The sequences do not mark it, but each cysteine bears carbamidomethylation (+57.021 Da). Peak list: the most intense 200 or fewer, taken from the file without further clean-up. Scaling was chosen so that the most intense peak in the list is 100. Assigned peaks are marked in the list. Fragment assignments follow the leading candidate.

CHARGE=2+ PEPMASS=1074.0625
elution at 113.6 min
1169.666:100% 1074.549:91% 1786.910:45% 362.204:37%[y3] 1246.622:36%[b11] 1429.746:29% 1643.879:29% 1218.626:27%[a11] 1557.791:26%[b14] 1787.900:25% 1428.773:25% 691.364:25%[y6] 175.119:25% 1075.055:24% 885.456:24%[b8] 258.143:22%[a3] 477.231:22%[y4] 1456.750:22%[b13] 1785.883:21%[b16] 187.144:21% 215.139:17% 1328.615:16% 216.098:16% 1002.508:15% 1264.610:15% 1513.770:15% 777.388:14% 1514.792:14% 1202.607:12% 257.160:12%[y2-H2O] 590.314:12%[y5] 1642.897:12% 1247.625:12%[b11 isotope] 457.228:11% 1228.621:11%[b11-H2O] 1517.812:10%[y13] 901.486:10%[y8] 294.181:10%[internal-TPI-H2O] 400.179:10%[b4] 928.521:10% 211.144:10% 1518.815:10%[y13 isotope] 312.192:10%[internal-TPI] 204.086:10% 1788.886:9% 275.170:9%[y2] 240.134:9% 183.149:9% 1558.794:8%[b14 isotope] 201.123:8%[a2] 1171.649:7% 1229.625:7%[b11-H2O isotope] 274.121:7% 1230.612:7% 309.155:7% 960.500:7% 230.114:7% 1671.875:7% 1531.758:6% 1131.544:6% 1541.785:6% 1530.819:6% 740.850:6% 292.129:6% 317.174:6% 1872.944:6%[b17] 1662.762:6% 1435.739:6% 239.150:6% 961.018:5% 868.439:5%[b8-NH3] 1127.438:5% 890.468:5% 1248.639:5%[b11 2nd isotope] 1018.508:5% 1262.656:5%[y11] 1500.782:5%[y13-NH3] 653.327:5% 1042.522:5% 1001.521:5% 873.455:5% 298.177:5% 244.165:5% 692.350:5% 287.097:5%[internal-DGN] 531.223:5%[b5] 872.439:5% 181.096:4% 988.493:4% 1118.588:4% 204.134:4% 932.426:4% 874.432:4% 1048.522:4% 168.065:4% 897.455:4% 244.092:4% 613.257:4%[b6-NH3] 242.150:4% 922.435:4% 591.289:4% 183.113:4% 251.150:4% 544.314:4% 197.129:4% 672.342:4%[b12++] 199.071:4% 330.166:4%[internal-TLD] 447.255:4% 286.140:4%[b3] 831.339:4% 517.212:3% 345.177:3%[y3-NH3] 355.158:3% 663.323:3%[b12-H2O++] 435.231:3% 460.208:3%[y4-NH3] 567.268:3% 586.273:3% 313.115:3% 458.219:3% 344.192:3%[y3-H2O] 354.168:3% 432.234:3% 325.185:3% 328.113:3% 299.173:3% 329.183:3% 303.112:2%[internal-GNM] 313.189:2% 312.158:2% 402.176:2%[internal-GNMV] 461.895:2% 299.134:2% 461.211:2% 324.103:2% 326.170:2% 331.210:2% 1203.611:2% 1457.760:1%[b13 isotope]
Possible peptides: {"LDGNMVVRPYTPITLDSQK": 0.99}
Formula: C94H155N25O30S | Precursor mass error: +0.6 ppm | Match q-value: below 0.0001 | Protein: NADH-cytochrome b5 reductase (G4LXR9) | Neutral mass: 2146.110 Da | Stretches of unproven order: L1-G3, V7-R8, P9-T11, Q18-K19

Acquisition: Organism(s): Schistosoma mansoni. Experimental condition: material: male posterior third (back end); time: adult, 45 days after mouse infection; sex: male. For digestion, trypsin was used.